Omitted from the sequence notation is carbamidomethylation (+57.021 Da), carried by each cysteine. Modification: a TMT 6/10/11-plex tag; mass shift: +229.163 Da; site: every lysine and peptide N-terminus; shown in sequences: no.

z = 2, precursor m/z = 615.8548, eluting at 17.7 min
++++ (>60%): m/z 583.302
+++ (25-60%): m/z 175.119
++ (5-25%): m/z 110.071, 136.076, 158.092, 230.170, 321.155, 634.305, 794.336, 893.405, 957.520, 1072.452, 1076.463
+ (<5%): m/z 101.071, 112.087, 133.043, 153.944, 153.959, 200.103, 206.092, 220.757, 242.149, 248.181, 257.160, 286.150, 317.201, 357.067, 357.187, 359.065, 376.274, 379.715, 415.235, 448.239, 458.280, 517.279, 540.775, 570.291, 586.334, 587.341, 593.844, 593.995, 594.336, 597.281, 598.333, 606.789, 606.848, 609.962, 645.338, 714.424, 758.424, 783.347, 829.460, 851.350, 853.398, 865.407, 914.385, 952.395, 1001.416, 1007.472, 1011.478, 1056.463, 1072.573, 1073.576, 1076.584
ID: GTEQLAQVR (confidence 0.99)
Mods: only the fixed ones | Formula: C49[13C]4H92N15[15N]O17 | Precursor error: +1.6 ppm | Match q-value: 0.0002 | Taxon: Oceanidesulfovibrio marinus | Neutral mass: 1229.695 Da | Order not fixed by the main ion series: G1-E3
Matched peaks: 101.07 (Q immonium), 112.09 (R-NH3 immonium), 158.09 (y1-NH3), 175.12 (y1), 230.17 (tag ion), 257.16 (y2-NH3), 517.28 (b3), 606.85 (parent-H2O^2+), 645.34 (b4), 714.42 (y6), 758.42 (b5), 829.46 (b6), 957.52 (b7)
Probable second peptide in the scan: SMGECVYR (2+, m/z 615.79): 448.24 (b2), 597.28 (y4), 634.31 (b4), 783.35 (y6), 794.34 (b5), 893.41 (b6), 914.39 (y7), 1056.46 (b7)

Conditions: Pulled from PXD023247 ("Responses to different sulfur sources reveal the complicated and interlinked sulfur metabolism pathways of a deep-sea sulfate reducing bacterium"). Sample origin: Oceanidesulfovibrio marinus. Conditions of this sample: run type: fraction series; strain: CS1; material: cells. The protein sample was treated with trypsin for digestion. Spectra were recorded on Q Exactive Plus using HCD fragmentation.